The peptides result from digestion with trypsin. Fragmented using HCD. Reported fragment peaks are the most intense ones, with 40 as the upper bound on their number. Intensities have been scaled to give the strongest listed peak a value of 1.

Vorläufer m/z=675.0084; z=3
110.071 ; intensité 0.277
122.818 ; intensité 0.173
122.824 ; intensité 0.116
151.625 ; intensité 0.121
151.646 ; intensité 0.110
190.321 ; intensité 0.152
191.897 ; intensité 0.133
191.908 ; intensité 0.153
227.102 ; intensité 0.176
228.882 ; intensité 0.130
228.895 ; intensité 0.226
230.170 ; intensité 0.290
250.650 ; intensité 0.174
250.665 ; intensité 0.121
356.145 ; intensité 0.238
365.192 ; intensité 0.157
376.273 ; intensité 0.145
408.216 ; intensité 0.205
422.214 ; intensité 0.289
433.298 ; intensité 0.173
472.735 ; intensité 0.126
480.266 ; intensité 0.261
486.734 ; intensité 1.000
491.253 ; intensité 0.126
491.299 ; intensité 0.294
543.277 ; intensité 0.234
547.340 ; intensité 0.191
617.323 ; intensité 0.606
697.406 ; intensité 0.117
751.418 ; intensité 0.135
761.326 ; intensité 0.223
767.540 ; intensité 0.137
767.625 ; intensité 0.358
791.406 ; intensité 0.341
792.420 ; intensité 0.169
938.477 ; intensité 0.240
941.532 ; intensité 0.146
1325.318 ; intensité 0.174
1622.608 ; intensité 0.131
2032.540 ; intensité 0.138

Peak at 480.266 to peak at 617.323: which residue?
Gap: 137.057 | Match: histidine (H) | Residue mass: 137.059

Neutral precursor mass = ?
Result 2022.003 Da; calc: (m/z − 1.00728) × 3.

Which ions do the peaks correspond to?
ion	m/z
y1	376.27
y2	433.30
y3	547.34
y5	791.41
y6	938.48
b2	480.27
b3	617.32
b5(2+)	422.21
b6(2+)	486.73
b7(2+)	543.28
int PE	227.10
int PEE	356.15
imm. H	110.07
intact tag	230.17

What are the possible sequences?
#1 [+229.1629]-SYHPEELFDENGK[+229.1629]: very high

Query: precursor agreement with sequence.
The computed m/z is 675.0106; the error is therefore -3.3 ppm.

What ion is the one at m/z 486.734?
m/z 486.734, ion b6(2+), the first 6 residues (SYHPEE), charge 2+.

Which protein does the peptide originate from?
Probable phosphoketolase (BWR10_00975, A0A5P5Z944), residues 334 to 346; it is shared, with other genes numbering 3.

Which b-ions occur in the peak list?
b2, b3, b5, b6 and b7.